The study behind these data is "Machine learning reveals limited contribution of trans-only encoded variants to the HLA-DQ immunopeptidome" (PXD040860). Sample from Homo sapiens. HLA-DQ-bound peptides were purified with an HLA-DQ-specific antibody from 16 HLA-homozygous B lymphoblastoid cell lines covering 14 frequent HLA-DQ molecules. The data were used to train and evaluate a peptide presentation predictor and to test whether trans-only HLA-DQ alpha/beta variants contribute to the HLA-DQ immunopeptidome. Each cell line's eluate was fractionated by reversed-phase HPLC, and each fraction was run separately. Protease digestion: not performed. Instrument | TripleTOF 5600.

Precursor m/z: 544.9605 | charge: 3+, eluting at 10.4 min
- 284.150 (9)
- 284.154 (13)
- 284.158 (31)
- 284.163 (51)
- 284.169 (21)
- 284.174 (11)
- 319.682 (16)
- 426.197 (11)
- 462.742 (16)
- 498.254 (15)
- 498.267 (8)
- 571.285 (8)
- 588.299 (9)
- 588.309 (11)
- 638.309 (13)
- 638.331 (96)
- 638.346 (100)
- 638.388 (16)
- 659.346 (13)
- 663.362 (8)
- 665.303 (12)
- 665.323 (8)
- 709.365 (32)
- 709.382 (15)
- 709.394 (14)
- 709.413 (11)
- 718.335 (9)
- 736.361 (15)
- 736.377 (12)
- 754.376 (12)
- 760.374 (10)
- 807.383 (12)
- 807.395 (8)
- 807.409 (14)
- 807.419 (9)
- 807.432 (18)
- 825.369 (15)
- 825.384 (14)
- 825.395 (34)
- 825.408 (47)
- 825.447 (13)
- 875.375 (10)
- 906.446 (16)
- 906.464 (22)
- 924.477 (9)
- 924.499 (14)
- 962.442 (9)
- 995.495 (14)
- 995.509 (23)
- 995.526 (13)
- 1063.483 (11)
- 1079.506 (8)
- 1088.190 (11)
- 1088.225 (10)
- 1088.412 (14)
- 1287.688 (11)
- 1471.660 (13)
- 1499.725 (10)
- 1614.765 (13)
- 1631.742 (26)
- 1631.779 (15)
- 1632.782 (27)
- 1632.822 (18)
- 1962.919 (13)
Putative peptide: EAKPQEAAVAPEKPPA
Probability correct: 0.90
Close rivals: none
Backbone bonds with an ion: 5 of 15
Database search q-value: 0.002
From protein: Myristoylated alanine-rich C-kinase substrate (MARCKS, P29966)
Protein's organism: Homo sapiens
Order not shown by the fragments: E1-A7, P11-K13, P14-A16
Matched peaks:
- y(3), 284.158
- y(6)++, 319.682
- int. PQEA, 426.197
- b(9)++, 462.742
- b(10)++, 498.267
- y(6), 638.346
- b(6)-H2O, 665.323
- y(7), 709.382
- b(7)-H2O, 736.361
- b(7), 754.376
- b(8)-H2O, 807.395
- b(8), 825.408
- b(9)-H2O, 906.464
- b(9), 924.477
- b(10), 995.509
- y(13)-NH3, 1287.688